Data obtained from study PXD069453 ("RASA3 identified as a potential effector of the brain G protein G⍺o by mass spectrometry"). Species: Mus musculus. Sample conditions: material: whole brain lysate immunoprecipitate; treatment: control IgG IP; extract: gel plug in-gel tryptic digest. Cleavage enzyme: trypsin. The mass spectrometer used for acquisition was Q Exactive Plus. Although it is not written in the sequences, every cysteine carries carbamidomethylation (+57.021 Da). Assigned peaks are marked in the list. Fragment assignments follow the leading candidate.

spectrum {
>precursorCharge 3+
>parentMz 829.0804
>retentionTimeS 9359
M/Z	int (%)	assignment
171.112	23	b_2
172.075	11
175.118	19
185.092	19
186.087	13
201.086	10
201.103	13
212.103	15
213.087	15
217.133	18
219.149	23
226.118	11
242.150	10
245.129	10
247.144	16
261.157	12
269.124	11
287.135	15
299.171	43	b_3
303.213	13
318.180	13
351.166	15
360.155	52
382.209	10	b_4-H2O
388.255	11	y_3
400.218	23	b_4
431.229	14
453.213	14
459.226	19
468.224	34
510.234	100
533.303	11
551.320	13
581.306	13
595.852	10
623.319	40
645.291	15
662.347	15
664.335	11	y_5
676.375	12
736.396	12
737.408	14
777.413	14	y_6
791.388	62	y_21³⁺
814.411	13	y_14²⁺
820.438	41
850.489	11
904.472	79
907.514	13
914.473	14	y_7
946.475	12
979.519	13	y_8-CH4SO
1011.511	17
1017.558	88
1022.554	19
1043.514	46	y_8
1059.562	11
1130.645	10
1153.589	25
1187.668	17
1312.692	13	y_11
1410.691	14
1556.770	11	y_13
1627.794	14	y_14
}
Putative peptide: LGQTPFDVADEGLVEHLEM(+15.99)LQK - firm
PTMs: oxidation on M19
Elemental formula: C109H173N27O37S
Error: -0.5 ppm
Intensity explained: 24%
Bond coverage: 12 of 21
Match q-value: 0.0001
From protein: Protein phosphatase 1 regulatory subunit 12B (Ppp1r12b, Q8BG95)
Precursor neutral mass: 2484.219 Da